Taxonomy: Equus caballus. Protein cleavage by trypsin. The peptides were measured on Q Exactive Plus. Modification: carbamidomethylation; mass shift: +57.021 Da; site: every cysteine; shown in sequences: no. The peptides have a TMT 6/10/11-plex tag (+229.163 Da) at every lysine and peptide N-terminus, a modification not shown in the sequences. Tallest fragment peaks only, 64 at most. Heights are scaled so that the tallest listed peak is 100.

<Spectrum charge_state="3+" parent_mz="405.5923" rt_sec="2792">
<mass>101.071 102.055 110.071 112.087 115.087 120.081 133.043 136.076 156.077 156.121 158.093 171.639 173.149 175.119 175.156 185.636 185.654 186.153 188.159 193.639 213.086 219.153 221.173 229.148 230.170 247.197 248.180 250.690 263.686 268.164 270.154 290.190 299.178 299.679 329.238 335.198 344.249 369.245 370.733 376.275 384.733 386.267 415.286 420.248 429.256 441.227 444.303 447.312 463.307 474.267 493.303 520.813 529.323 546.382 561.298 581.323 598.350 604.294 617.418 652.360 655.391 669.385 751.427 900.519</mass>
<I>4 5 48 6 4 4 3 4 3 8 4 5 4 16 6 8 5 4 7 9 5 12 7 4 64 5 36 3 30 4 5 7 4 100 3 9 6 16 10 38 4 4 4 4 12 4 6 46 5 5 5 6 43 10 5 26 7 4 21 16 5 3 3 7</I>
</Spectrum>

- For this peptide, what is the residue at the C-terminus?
  It is lysine (K).

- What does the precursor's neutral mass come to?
  1213.755 Da, i.e. (m/z − 1.00728) × 3.

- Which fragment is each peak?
  376.275 y1 +K
447.312 y2 +A
546.382 y3 +V
617.418 y4 +A
386.267 b1 +R
193.639 b1 2+
598.350 b3 +PD
299.679 b3 2+
669.385 b4 +A
335.198 b4 2+
384.733 b5 2+ +V
420.248 b6 2+ +A
581.323 b3-NH3
652.360 b4-NH3
751.427 b5-NH3
112.087 Imm-R-NH3
230.170 intact tag

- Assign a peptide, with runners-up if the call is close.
  RPDAVAK
Certainty: 0.95